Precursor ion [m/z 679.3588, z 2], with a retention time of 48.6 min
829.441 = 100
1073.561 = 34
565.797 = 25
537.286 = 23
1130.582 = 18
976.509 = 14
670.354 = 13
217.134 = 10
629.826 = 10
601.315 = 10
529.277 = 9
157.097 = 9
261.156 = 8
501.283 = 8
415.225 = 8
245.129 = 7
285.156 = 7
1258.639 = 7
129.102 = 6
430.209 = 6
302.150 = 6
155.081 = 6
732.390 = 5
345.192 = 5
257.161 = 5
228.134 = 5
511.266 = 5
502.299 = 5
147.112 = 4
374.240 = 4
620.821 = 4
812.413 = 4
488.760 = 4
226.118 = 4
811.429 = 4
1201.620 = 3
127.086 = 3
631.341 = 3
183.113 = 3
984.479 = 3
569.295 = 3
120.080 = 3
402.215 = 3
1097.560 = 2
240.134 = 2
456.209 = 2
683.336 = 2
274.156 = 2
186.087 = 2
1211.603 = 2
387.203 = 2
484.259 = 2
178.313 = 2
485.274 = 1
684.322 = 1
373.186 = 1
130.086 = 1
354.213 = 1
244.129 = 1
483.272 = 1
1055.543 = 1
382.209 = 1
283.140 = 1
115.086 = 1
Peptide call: VGAGPFPTEQLNK
Estimated probability: 0.99
Error: -0.5 ppm | Bonds covered: 12 of 12 | Neutral mass: 1356.703 Da | Order not fixed by the main ion series: none
Fragment annotation: 120.080 (F immonium), 127.086 (internal-GP-CO), 129.102 (a2), 130.086 (y1-NH3), 147.112 (y1), 155.081 (internal-GP), 157.097 (b2), 186.087 (internal-GAG), 217.134 (internal-PF-CO), 226.118 (internal-AGP), 228.134 (b3), 244.129 (y2-NH3), 245.129 (internal-PF), 257.161 (a4), 261.156 (y2), 283.140 (internal-GAGP), 285.156 (b4), 302.150 (internal-GPF), 354.213 (a5), 373.186 (internal-AGPF), 374.240 (y3), 382.209 (b5), 415.225 (y7++), 456.209 (internal-PTEQ), 485.274 (y4-NH3), 488.760 (y8++), 501.283 (a6), 502.299 (y4), 511.266 (b6-H2O), 529.277 (b6), 537.286 (y9++), 565.797 (y10++), 569.295 (internal-PTEQL), 601.315 (y11++), 620.821 (y12-H2O++), 629.826 (y12++), 631.341 (y5), 670.354 (precursor-H2O++), 683.336 (internal-PTEQLN), 732.390 (y6), 811.429 (y7-H2O), 812.413 (y7-NH3), 829.441 (y7), 976.509 (y8), 984.479 (b10), 1055.543 (y9-H2O), 1073.561 (y9), 1097.560 (b11), 1130.582 (y10), 1201.620 (y11), 1211.603 (b12), 1258.639 (y12)

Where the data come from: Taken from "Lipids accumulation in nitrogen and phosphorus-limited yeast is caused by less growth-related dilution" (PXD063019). Species listed for the study: Yarrowia lipolytica and Rhodotorula toruloides. Sample conditions: strain: IFO0880; material: cells; method: label-free data-dependent acquisition, Orbitrap Fusion Lumos. Cleavage enzyme: trypsin. Frag. method: HCD.